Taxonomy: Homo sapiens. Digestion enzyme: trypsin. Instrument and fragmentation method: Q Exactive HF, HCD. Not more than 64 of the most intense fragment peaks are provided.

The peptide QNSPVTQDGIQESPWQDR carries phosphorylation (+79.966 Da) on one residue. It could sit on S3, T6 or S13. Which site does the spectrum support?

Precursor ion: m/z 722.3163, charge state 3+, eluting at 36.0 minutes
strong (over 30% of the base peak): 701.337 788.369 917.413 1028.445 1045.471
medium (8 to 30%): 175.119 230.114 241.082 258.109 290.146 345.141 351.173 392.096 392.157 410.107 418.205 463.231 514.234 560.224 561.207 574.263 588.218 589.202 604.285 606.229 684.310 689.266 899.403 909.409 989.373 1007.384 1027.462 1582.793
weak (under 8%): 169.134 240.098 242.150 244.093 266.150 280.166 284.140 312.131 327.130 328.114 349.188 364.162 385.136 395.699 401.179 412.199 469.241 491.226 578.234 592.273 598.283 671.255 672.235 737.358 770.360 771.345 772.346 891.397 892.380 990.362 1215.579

The evidence from b3 at 410.107 and b5 at 606.229 fits S3 and not T6. Ion(s) y6 at 788.369, y7 at 917.413 and y8 at 1045.471: match for S3, no match for S13. The site is S3: QNS[Phospho]PVTQDGIQESPWQDR.

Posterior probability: 0.99
Peak annotations:
175.119  y1
290.146  y2
418.205  y3
604.285  y4
701.337  y5
351.173  y5 2+
788.369  y6
917.413  y7
1045.471  y8
1215.579  y10
410.107  b3
606.229  b5
1007.384  b9
401.179  y3-NH3
684.310  y5-NH3
770.360  y6-H2O
771.345  y6-NH3
899.403  y7-H2O
1027.462  y8-H2O
1028.445  y8-NH3
514.234  y8-H2O 2+
312.131  b3-H3PO4
392.096  b3-H2O
588.218  b5-H2O
589.202  b5-NH3
689.266  b6-H2O
737.358  b7-H3PO4
909.409  b9-H3PO4
989.373  b9-H2O
990.362  b9-NH3
578.234  a5
230.114  internal TQ
240.098  internal QE-H2O
242.150  internal IQ
244.093  internal QD
258.109  internal QE
284.140  internal PW
327.130  internal TQD-H2O
345.141  internal TQD
412.199  internal PWQ
598.283  internal PVTQDG